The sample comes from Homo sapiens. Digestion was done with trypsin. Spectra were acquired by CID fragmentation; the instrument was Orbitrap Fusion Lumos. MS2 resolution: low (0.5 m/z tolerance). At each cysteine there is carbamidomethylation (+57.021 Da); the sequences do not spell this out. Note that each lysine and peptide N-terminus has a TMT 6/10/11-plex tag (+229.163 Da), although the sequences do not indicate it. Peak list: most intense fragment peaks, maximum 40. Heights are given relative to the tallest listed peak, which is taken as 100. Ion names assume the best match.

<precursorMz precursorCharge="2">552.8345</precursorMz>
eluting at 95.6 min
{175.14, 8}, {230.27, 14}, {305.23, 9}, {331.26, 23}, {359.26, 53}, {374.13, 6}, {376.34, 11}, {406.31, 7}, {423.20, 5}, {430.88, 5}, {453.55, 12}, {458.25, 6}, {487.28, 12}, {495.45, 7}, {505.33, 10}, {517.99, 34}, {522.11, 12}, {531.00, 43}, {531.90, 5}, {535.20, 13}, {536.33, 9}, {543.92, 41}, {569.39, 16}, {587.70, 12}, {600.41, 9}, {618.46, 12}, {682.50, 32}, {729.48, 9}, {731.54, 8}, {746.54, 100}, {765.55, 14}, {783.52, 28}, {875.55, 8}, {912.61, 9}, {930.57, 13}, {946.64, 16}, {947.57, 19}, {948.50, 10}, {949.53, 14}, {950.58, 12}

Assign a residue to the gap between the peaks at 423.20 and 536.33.
That is a gap of 113.13, so it matches leucine or isoleucine (L/I) (residue mass 113.08).

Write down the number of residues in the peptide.
The peptide has 7 residues.

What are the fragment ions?
y1 +R at 175.14; y3 +TF at 423.20; y4 +L at 536.33; y6 +PL at 746.54; b1 +E at 359.26; b3 +PL at 569.39; b4 +L at 682.50; b5 +T at 783.52; b6 +F at 930.57; y2-NH3 at 305.23; y3-NH3 at 406.31; y6-NH3 at 729.48; b5-H2O at 765.55; b6-H2O at 912.61; a1 at 331.26; precursor-H2O²⁺ at 543.92

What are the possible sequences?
{"EPLLTFR": "99%"}

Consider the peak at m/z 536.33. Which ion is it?
The signal at m/z 536.33 is annotated y4: the last 4 residues (LTFR), charge 1+.